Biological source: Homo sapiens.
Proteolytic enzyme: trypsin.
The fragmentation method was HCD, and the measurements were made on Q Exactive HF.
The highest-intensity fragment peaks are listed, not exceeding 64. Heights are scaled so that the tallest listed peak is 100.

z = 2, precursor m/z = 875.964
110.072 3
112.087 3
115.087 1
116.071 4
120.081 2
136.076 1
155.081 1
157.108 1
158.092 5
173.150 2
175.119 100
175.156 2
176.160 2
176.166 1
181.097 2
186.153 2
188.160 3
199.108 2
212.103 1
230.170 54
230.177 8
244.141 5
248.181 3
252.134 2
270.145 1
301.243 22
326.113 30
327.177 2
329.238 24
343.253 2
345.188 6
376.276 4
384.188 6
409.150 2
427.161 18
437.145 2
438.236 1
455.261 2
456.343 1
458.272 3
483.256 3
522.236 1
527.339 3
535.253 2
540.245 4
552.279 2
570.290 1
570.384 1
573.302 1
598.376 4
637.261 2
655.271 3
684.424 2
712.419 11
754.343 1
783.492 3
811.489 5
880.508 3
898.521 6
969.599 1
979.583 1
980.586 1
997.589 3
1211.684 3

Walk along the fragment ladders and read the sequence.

Precursor: m/z 875.964; charge: 2+; neutral mass: 1749.913 Da.

y fragments, read from the C-terminus, starting with one water and one proton (19.018):
y1 175.119: +156.101 = R
y2 326.113: +150.994 = C(+47.98)
y3 427.161: +101.048 = T
y4 540.245: +113.084 = L/I
y5 655.271: +115.026 = D
y6 754.343: +99.072 = V
From the final y ion to the full peptide (MH+): 996.58 = residues not identified by this step

Series: b; read from: N-terminus; start: a proton (1.007):
b1 329.238: +328.231 = V with the terminal +229.16
b3 527.339: +198.101 = a gap that could be P + T
b4 598.376: +71.037 = A
b5 712.419: +114.043 = N
b6 811.489: +99.070 = V
b7 898.521: +87.032 = S
b8 997.589: +99.068 = V
b10 1211.684: +214.095 = a gap that could be D + V

The steps fix [TMT6plex]-V<198.101>ANVSVVDLTC[Trioxidation]R, where a mass stands for residues that they leave open. Leu and Ile weigh the same, so both are written L.

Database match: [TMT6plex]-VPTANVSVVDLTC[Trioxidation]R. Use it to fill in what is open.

- PT: calculated 198.100, observed 198.101
The whole peptide comes to 1749.913 Da, against 1749.913 measured.

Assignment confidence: 0.90
Labelled peaks:
y1	175.12
y2	326.11
y3	427.16
y4	540.25
y5	655.27
y6	754.34
b1	329.24
b3	527.34
b4	598.38
b5	712.42
b6	811.49
b7	898.52
b8	997.59
b10	1211.68
y1-H2O	157.11
y1-NH3	158.09
y3-H2O	409.15
y4-H2O	522.24
y5-H2O	637.26
b7-H2O	880.51
b8-H2O	979.58
a1	301.24
a4	570.38
a5	684.42
a6	783.49
a8	969.60
internal-PT-H2O	181.10
internal-PT	199.11
internal-PTA-H2O	252.13
internal-PTA	270.15
internal-PTAN	384.19
internal-PTANV	483.26
internal-PTANVS	570.29
immonium R-NH3	112.09
whole tag	230.17
b8-H2O isotope	980.59